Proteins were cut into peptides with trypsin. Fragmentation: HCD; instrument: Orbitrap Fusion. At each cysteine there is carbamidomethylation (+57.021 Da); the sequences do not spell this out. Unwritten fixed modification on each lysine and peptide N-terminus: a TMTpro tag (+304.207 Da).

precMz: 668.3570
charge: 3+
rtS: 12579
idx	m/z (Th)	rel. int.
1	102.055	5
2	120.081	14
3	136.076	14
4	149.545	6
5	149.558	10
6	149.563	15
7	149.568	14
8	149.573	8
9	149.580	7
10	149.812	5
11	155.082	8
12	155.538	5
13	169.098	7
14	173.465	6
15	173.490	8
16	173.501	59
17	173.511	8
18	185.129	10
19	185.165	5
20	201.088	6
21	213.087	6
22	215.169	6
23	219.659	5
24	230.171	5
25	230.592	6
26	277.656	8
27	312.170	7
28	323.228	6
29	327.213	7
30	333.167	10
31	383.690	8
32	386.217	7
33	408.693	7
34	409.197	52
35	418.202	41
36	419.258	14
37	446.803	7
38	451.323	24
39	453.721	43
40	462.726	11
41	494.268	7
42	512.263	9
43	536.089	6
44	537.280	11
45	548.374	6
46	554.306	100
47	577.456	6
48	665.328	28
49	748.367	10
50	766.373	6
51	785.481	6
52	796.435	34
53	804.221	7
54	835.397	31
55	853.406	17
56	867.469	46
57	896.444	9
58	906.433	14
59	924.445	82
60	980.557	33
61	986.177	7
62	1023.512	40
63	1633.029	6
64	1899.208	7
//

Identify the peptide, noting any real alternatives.
- NMDTSAVLAEIPAGPGR [confident, 99%]

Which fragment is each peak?
y4 = 386.217, y6 = 554.306, y6++ = 277.656, y8 = 796.435, y9 = 867.469, y10 = 980.557, b1 = 419.258, b3 = 665.328, b4 = 766.373, b5 = 853.406, b6 = 924.445, b7 = 1023.512, y3-NH3 = 312.170, y6-NH3 = 537.280, b4-H2O = 748.367, b5-H2O = 835.397, b6-H2O = 906.433, a6 = 896.444, int(GP) = 155.082, int(PA) = 169.098, int(LA) = 185.129, int(AE) = 201.088, Imm-E = 102.055

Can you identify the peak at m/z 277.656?
Identity of m/z 277.656: y6++ - the last 6 residues (PAGPGR), charge 2+.

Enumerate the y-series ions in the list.
y4, y6, y8, y9 and y10.

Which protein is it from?
Nuclear receptor-binding protein (Nrbp1, Q99J45), residues 359 to 375.